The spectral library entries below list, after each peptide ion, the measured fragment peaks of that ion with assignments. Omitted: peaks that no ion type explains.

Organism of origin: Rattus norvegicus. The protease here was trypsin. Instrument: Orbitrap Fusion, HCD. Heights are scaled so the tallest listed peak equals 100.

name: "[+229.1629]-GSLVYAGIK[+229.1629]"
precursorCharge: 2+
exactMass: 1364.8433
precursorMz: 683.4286
MZ: [136.076, 230.170, 259.197, 287.192, 292.129, 346.229, 374.225, 376.276, 459.313, 469.298, 487.308, 489.361, 546.382, 558.382, 586.377, 600.393, 617.419, 721.444, 749.440, 780.482, 792.482, 820.477, 877.499, 879.551, 962.588, 990.582, 992.634, 1079.668]
I: [4, 100, 3, 11, 3, 14, 37, 56, 28, 4, 56, 12, 25, 20, 63, 3, 28, 9, 30, 31, 4, 18, 25, 10, 4, 8, 3, 3]
annotation: ["imm Y", "cleaved tag", "a1", "b1", "int YAG", "a2", "b2", "y1", "a3", "b3-H2O", "b3", "y2", "y3", "a4", "b4", "y4-NH3", "y4", "a5", "b5", "y5", "a6", "b6", "b7", "y6", "a8", "b8", "y7", "y8"]
Chance of being right: 0.99